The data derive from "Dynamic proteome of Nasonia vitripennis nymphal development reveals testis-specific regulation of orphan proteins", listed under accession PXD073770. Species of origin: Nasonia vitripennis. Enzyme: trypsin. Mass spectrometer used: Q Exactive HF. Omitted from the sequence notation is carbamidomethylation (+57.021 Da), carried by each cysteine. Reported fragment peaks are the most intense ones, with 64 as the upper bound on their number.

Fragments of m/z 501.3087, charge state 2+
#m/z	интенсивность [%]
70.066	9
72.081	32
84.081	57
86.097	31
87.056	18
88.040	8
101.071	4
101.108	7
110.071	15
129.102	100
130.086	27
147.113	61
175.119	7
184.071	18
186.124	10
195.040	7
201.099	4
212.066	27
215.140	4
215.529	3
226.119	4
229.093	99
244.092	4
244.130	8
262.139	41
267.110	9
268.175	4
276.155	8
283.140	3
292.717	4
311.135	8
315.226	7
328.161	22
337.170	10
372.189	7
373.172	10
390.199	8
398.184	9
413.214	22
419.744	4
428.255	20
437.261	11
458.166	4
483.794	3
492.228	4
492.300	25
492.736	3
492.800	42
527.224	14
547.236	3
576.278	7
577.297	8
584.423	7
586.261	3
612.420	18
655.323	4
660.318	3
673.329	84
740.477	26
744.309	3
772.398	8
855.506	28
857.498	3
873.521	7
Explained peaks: 147.113 = y1+, 262.139 = y2+, 390.199 = y3+, 873.521 = y7+, 437.261 = y7++, 612.420 = b5+, 740.477 = b6+, 855.506 = b7+, 428.255 = b7++, 129.102 = y1-H2O+, 130.086 = y1-NH3+, 244.130 = y2-H2O+, 372.189 = y3-H2O+, 373.172 = y3-NH3+, 268.175 = b2-NH3+, 419.744 = b7-NH3++, 101.108 = a1+, 584.423 = a5+, 492.300 = prec-H2O++, 492.800 = prec-NH3++, 84.081 = imm K-NH3, 86.097 = imm L/I, 88.040 = imm D, 101.071 = imm Q
Rank 1: KRLTIQDK - firm
Molecular formula: C43H80N14O13 | Calculated monoisotopic mass: 1000.6029 Da | Error: -0.1 ppm | Explained intensity: 52% | Cleavages seen: 4 of 7 | Precursor neutral mass: 1000.603 Da | Order taken from the database: R2-I5